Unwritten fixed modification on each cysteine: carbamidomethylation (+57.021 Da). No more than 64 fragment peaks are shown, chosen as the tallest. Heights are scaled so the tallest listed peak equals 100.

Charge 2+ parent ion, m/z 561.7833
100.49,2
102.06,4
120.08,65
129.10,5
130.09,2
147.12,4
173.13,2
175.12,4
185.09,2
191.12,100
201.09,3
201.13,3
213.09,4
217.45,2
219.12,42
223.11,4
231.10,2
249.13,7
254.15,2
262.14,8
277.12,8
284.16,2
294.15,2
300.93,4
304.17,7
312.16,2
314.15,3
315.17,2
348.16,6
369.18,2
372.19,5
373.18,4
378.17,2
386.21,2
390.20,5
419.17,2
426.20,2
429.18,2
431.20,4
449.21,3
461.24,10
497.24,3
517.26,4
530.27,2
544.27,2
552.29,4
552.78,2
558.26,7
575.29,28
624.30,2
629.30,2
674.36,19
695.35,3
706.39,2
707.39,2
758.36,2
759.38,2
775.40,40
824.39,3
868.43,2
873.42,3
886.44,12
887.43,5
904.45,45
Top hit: AFETVNAQDK
Conf.: secure
Modifications: none
Chemical formula: C48H75N13O18
Monoisotopic mass: 1121.5353 Da
Matched intensity: 87%
Backbone bonds with an ion: 8 of 9
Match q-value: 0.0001
Residues whose order the peaks leave open: A1-F2
Assigned peaks:
  147.12 y1 +K
  262.14 y2 +D
  390.20 y3 +Q
  461.24 y4 +A
  575.29 y5 +N
  674.36 y6 +V
  775.40 y7 +T
  904.45 y8 +E
  219.12 b2 +AF
  348.16 b3 +E
  449.21 b4 +T
  129.10 y1-H2O
  130.09 y1-NH3
  372.19 y3-H2O
  373.18 y3-NH3
  558.26 y5-NH3
  886.44 y8-H2O
  887.43 y8-NH3
  517.26 y9-H2O^2
  431.20 b4-H2O
  530.27 b5-H2O
  191.12 a2
  552.78 p-H2O^2
  173.13 TV-CO internal
  201.13 TV internal
  213.09 ET-H2O internal
  231.10 ET internal
  249.13 FE-CO internal
  277.12 FE internal
  314.15 NAQ internal
  315.17 TVN internal
  378.17 FET internal
  386.21 TVNA internal
  429.18 NAQD internal
  102.06 imm E
  120.08 imm F

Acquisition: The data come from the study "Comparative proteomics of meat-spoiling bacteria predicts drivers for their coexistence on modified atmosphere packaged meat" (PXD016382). The sample: material: bacterial cells; medium: meat simulation medium; time: exponential growth phase. Protease: trypsin. The peptide ions were fragmented by HCD; the mass spectrometer was Q Exactive HF-X.